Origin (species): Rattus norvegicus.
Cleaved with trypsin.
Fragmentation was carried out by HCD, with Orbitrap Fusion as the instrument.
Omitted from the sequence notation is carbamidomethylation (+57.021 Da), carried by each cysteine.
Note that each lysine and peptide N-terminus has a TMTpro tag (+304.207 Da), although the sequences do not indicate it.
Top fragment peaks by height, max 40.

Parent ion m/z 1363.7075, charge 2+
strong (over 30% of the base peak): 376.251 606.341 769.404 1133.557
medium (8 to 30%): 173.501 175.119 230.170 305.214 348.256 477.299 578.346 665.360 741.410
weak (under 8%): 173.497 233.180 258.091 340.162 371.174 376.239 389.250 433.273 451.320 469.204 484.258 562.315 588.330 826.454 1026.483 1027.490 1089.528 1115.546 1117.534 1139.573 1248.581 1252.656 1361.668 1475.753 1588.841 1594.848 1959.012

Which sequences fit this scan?
1) ATEYPCLLILDPQNEFETLR (confidence 99%)

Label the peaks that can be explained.
175.12: y1+ | 258.09: int. PC | 305.21: cleaved tag | 340.16: int. PQN | 348.26: a1+ | 371.17: int. PCL | 376.25: b1+ | 389.25: y3+ | 469.20: int. PQNE | 477.30: b2+ | 484.26: int. PCLL | 578.35: a3+ | 588.33: b3-H2O+ | 606.34: b3+ | 665.36: y5+ | 741.41: a4+ | 769.40: b4+ | 1026.48: b6+ | 1115.55: y9-H2O+ | 1133.56: y9+ | 1139.57: b7+ | 1248.58: y10+ | 1252.66: b8+ | 1361.67: y11+

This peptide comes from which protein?
TBC1 domain family, member 13 (Tbc1d13, A0ABK0LAM5), residues 201 to 220.

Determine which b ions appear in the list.
b1, b2, b3, b4, b6, b7 and b8.

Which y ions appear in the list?
y1, y3, y5, y9, y10 and y11.

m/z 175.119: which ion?
The peak at m/z 175.119 comes from y1+, that is, the last residue (R), charge 1+.